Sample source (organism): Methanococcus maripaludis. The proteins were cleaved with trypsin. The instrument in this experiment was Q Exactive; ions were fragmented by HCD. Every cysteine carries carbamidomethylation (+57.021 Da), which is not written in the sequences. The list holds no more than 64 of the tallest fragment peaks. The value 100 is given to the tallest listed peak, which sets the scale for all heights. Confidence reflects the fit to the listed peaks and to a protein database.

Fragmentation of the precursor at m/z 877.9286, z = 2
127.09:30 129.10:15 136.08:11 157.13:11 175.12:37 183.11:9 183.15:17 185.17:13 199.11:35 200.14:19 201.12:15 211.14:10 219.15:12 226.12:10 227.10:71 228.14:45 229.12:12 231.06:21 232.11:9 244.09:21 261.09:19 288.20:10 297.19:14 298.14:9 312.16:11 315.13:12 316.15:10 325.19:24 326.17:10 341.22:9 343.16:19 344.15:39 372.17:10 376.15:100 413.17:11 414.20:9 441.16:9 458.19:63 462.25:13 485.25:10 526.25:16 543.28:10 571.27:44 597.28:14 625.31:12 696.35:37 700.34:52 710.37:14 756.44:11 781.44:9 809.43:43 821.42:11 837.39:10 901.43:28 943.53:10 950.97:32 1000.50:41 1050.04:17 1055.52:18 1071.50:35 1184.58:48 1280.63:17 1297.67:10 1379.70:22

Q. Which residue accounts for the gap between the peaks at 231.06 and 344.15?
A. Between the peaks lies a gap of 113.09, matching leucine or isoleucine (L/I), for which the residue mass is 113.08.

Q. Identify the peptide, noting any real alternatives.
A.
1) DDLNIIAYHPGAVPEM: 99%

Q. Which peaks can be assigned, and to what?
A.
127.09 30 n/a
129.10 15 n/a
136.08 11 Imm-Y
157.13 11 n/a
175.12 37 n/a
183.11 9 n/a
183.15 17 n/a
185.17 13 n/a
199.11 35 n/a
200.14 19 n/a
201.12 15 n/a
211.14 10 n/a
219.15 12 n/a
226.12 10 int PGA
227.10 71 n/a
228.14 45 int GAV
229.12 12 n/a
231.06 21 b2+
232.11 9 n/a
244.09 21 n/a
261.09 19 y2-H2O+
288.20 10 n/a
297.19 14 n/a
298.14 9 n/a
312.16 11 n/a
315.13 12 n/a
316.15 10 a3+
325.19 24 int PGAV
326.17 10 int VPE
341.22 9 int LNI
343.16 19 int DLN
344.15 39 b3+
372.17 10 int AYH
376.15 100 y3+
413.17 11 n/a
414.20 9 n/a
441.16 9 b4-NH3+
458.19 63 b4+
462.25 13 n/a
485.25 10 int IAYH
526.25 16 n/a
543.28 10 a5+
571.27 44 b5+
597.28 14 n/a
625.31 12 n/a
696.35 37 n/a
700.34 52 y7+
710.37 14 n/a
756.44 11 n/a
781.44 9 n/a
809.43 43 n/a
821.42 11 n/a
837.39 10 y8+
901.43 28 b8-NH3+
943.53 10 n/a
950.97 32 n/a
1000.50 41 n/a
1050.04 17 n/a
1055.52 18 b9+
1071.50 35 y10+
1184.58 48 y11+
1280.63 17 b12+
1297.67 10 y12+
1379.70 22 b13+

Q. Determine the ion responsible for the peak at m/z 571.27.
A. The ion observed at m/z 571.27 is b5+. It represents the first 5 residues (DDLNI), charge 1+.

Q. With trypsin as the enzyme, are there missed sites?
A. No, none.

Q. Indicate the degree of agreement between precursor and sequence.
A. Computed m/z 877.9245, giving +4.6 ppm error.